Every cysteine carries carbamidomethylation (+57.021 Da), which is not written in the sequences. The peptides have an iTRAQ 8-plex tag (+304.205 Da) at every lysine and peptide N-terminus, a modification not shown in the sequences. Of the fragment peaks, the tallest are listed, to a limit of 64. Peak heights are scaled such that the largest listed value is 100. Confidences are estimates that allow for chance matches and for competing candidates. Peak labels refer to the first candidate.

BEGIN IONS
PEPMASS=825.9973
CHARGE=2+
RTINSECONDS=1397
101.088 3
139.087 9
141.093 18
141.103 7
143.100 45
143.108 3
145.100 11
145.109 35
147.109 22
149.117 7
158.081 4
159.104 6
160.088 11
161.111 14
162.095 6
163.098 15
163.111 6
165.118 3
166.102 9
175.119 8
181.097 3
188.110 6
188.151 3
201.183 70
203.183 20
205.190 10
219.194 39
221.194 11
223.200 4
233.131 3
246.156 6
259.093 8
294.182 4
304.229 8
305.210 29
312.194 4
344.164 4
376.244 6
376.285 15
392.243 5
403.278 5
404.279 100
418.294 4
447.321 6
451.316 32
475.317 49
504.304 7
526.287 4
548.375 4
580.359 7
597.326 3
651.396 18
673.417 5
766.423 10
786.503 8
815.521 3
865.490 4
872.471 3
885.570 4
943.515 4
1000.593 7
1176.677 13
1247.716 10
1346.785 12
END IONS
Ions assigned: 451.316 is y1; 580.359 is y2; 651.396 is y3; 766.423 is y4; 865.490 is y5; 1176.677 is y8; 1247.716 is y9; 404.279 is b1; 475.317 is b2; 673.417 is b4; 786.503 is b5; 885.570 is b6; 1000.593 is b7; 376.285 is a1; 447.321 is a2; 526.287 is internal-PTLVD; 597.326 is internal-PTLVDA; 305.210 is tag ion
Putative peptide: VAPTLVDAEK
Confidence: almost certain, 99%
Modifications: only the fixed ones
Molecular formula: C60[13C]14H127N17[15N]2O22
Precursor mass error: -0.8 ppm
Matched intensity: 39%
Cleavages seen: 8 of 9
From protein: Tritium exchange subunit (MAE_45040, B0JTM3)
Protein's organism: Microcystis aeruginosa

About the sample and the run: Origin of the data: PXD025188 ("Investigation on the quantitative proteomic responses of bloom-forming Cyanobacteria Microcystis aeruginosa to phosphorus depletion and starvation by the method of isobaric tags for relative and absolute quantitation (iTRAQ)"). Organism of origin: Microcystis aeruginosa. Conditions of this sample: strain: FACHB-905; material: cells; medium: BG-11 with varied phosphorus; time: 7 days; mixed conditions: phosphorus 5.4 mg/L (2 replicates), 0.054 mg/L (3 replicates), 0 mg/L (3 replicates); fraction: SCX fraction 5. The protease used was trypsin. The spectra come from Q Exactive HF, and fragmentation was by HCD.